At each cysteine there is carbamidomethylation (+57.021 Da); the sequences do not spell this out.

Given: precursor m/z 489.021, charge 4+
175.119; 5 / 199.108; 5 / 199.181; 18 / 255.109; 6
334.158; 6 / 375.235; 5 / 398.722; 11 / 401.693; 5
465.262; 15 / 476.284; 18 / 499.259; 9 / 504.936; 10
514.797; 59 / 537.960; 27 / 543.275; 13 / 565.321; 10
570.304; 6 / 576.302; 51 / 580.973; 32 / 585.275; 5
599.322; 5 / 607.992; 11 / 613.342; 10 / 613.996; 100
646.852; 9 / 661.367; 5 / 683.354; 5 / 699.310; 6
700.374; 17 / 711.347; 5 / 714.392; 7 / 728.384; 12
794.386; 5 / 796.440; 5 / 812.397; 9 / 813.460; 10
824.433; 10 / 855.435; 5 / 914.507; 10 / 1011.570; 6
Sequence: ILDRYYTPTISRERAV
Posterior probability: 90%
PTMs: none | Molecular formula: C87H141N25O26 | Theoretical neutral mass: 1952.0480 Da | Share of listed intensity explained: 65% | Backbone bonds with an ion: 7 of 15 | Protein match: Proteasome subunit beta type-2 (Psmb2, Q9R1P3) | Position in protein: 142-157 | Observed mass: 1952.055 Da | Stretches of unproven order: P8-V16
Fragment annotation: internal-TP at 199.108 | a2 at 199.181 | y9 2+ at 514.797 | y13 3+ at 537.960 | y10 2+ at 565.321 | y14 3+ at 576.302 | y5-NH3 at 613.342 | y15 3+ at 613.996 | y11 2+ at 646.852 | b5 at 661.367 | y6-NH3 at 700.374 | y12 2+ at 728.384 | a6 at 796.440 | y7-NH3 at 813.460 | b6 at 824.433 | y14-NH3 2+ at 855.435 | y8-NH3 at 914.507 | y9-NH3 at 1011.570

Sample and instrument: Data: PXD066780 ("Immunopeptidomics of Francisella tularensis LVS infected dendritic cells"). Note that the peptides were measured with no protease digestion. Mass spectrometer: Q Exactive.